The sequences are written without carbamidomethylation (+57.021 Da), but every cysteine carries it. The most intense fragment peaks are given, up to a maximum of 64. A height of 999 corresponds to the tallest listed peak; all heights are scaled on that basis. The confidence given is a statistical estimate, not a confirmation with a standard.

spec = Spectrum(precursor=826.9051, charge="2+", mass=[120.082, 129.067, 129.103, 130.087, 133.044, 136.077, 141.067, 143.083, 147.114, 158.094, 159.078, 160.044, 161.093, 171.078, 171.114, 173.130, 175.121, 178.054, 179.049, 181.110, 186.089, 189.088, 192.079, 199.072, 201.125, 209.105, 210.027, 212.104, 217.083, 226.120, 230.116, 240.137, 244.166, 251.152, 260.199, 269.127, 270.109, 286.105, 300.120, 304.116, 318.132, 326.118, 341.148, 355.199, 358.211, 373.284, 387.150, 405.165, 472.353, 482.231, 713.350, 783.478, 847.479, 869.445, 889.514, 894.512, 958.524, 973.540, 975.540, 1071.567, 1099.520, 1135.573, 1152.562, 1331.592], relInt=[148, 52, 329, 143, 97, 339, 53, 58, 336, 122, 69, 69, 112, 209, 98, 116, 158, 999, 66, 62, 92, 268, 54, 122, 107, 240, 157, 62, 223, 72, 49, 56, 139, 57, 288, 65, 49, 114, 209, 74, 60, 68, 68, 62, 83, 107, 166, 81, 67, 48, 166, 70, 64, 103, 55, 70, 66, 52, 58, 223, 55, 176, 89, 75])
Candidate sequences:
#1 TSESLCQNNM(+15.99)VILK (0.99)
PTMs: oxidation on M10 | Precursor mass error: +2.8 ppm | Explained intensity: 39% | Protein match: Exportin-1 (XPO1, O14980) | Residues: 159-172 | Species: Homo sapiens | Precursor neutral mass: 1651.796 Da
Assigned peaks: 129.103: y1-H2O, 130.087: y1-NH3, 133.044: immonium C(cam), 147.114: y1, 161.093: a2, 171.078: b2-H2O, 189.088: b2, 260.199: y2, 286.105: SES-H2O internal, 300.120: b3-H2O, 304.116: SES internal, 318.132: b3, 373.284: y3, 387.150: b4-H2O, 405.165: b4, 472.353: y4, 783.478: y7-CH4SO, 847.479: y7, 975.540: y8, 1071.567: y9-CH4SO, 1135.573: y9

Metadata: The sample was taken from Homo sapiens. Proximity-labelling proteomics to find proteins interacting with the Kv1.3 potassium channel in Jurkat T cells. TurboID was fused to the N or C terminus of Kv1.3, or to a C-terminal fusion lacking the PDZ-binding motif, and stably expressed. Biotinylated proteins (streptavidin pull-down) and whole-cell proteomes were compared with untransduced control cells (n=3 per group). enzyme=trypsin. What were the spectra measured on? Q Exactive. Note that fragments of known charge are reported as if singly charged.